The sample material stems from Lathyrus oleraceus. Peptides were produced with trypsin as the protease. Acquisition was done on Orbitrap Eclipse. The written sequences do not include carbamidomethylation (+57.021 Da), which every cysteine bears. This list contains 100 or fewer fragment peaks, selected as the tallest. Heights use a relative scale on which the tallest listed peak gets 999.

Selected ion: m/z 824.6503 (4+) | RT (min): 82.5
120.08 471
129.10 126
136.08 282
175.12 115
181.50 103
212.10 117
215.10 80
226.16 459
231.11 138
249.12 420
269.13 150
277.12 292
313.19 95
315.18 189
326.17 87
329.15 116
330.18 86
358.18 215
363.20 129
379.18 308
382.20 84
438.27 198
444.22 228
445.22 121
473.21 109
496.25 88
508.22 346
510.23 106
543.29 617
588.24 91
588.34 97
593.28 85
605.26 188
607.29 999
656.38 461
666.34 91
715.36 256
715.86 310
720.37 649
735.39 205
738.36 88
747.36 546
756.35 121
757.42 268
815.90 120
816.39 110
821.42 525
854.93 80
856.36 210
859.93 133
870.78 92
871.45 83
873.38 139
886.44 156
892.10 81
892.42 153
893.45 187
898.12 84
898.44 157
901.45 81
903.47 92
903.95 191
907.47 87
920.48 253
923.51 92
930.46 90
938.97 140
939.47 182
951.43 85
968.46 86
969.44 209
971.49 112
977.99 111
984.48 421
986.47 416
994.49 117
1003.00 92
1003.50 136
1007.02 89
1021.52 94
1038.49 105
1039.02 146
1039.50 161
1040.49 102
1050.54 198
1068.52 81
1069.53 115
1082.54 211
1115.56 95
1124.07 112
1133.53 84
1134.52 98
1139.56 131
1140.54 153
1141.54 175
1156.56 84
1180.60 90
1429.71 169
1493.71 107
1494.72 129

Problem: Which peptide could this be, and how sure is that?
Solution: EFVDNPNGLFSAQASPKPPPAM[Oxidation]YTIVEGM[Oxidation]R, 99%

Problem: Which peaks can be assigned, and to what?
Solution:
| m/z | ion |
|---|---|
| 607.29 | y5 |
| 720.37 | y6 |
| 543.29 | y5-CH4SO |
| 747.36 | y13²⁺ |
| 821.42 | y7 |
| 120.08 | immonium F |
| 656.38 | y6-CH4SO |
| 226.16 | int PK |
| 984.48 | y8 |
| 249.12 | a2 |
| 986.47 | b9 |
| 508.22 | y4 |
| 715.86 | y13-CH4SO²⁺ iso1 |
| 379.18 | y3 |
| 277.12 | b2 |
| 136.08 | immonium Y |
| 715.36 | y13-CH4SO²⁺ |
| 920.48 | y8-CH4SO |
| 444.22 | y4-CH4SO |
| 358.18 | b3-H2O |
| 856.36 | b8-NH3 |
| 969.44 | b9-NH3 |
| 315.18 | y3-CH4SO |
| 605.26 | b5 |
| 939.47 | y17²⁺ iso1 |
| 1429.71 | y13-CH4SO |
| 269.13 | int PNG |
| 938.97 | y17²⁺ |
| 873.38 | b8 |
| 1003.50 | y18²⁺ iso1 |
| 859.93 | y15²⁺ |
| 363.20 | int PPPA |
| 1494.72 | y13 iso1 |
| 212.10 | int NP |
| 994.49 | y18-NH3²⁺ |
| 329.15 | int VDN |
| 175.12 | y1 |
| 473.21 | b4-H2O |
| 1493.71 | y13 |
| 313.19 | int SPK |
| 1003.00 | y18²⁺ |
| 930.46 | y17-NH3²⁺ |
| 738.36 | y13-H2O²⁺ |
| 1156.56 | b22²⁺ |
| 1133.53 | b10 |
| 215.10 | int VD |